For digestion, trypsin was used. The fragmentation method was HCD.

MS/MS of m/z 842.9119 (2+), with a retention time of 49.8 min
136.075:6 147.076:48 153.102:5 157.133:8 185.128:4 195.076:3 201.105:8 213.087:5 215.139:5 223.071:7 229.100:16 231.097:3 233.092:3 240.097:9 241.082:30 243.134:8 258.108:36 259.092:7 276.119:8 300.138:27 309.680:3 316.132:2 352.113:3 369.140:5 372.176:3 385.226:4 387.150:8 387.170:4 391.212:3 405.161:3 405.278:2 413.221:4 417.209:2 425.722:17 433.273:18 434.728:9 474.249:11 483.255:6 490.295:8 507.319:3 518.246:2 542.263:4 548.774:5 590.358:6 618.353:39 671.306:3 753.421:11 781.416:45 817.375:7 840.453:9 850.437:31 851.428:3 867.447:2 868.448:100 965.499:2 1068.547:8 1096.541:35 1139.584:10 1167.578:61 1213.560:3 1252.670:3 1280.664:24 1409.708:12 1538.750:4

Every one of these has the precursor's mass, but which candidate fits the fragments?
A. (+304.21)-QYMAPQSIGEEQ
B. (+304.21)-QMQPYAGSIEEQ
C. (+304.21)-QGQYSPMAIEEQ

C.

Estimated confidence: 99%
Fragment ions:
147.076 → y1
276.119 → y2
405.161 → y3
518.246 → y4
817.375 → y7
433.273 → b1
490.295 → b2
618.353 → b3
781.416 → b4
868.448 → b5
965.499 → b6
1096.541 → b7
1167.578 → b8
1280.664 → b9
1409.708 → b10
1538.750 → b11
258.108 → y2-H2O
259.092 → y2-NH3
387.150 → y3-H2O
850.437 → b5-H2O
851.428 → b5-NH3
405.278 → a1
590.358 → a3
753.421 → a4
840.453 → a5
1068.547 → a7
1139.584 → a8
1252.670 → a9
157.133 → int(AI-CO)
185.128 → int(AI)
201.105 → int(PM-CO)
215.139 → int(IE-CO)
229.100 → int(PM)
243.134 → int(IE)
300.138 → int(PMA)
316.132 → int(SPM)
372.176 → int(IEE)
387.170 → int(SPMA)
413.221 → int(PMAI)
542.263 → int(PMAIE)
671.306 → int(PMAIEE)
136.075 → Y immonium